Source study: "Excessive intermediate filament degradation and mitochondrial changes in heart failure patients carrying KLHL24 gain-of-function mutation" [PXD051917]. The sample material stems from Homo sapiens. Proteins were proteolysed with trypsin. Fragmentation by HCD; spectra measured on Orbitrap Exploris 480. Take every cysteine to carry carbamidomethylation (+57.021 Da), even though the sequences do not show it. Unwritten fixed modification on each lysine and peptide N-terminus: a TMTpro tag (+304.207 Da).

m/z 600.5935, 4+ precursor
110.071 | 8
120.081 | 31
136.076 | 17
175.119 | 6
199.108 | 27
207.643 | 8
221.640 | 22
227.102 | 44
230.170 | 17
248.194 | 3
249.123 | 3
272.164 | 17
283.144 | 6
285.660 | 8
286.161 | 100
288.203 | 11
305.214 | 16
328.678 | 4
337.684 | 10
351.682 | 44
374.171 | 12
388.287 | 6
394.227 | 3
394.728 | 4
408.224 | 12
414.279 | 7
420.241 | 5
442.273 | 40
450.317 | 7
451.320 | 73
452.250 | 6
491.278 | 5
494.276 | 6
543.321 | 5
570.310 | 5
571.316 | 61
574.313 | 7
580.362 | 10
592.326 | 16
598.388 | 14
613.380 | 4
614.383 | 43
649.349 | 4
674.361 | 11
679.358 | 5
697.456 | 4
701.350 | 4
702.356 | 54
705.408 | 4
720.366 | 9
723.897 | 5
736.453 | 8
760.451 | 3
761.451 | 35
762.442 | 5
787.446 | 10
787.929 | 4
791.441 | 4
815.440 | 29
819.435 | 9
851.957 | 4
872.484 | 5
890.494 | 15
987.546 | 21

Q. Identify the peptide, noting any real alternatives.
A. DATLTALDRGQQQVFK
Estimated confidence: 99%

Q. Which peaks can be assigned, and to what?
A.
mz,ion
120.081,immonium F
305.214,cleaved tag
420.241,b1
451.320,y1
491.278,b2
574.313,b3-H2O
592.326,b3
598.388,y2
697.456,y3
705.408,b4
723.897,b11++
787.929,b12++
851.957,b13++
Likely interfering peptide: HEMLPEFYK, 3+, precursor 601.33. Ions: b2 571.316, y2 614.383, b3 702.356, y3 761.451, b4 815.440, y4 890.494, y5 987.546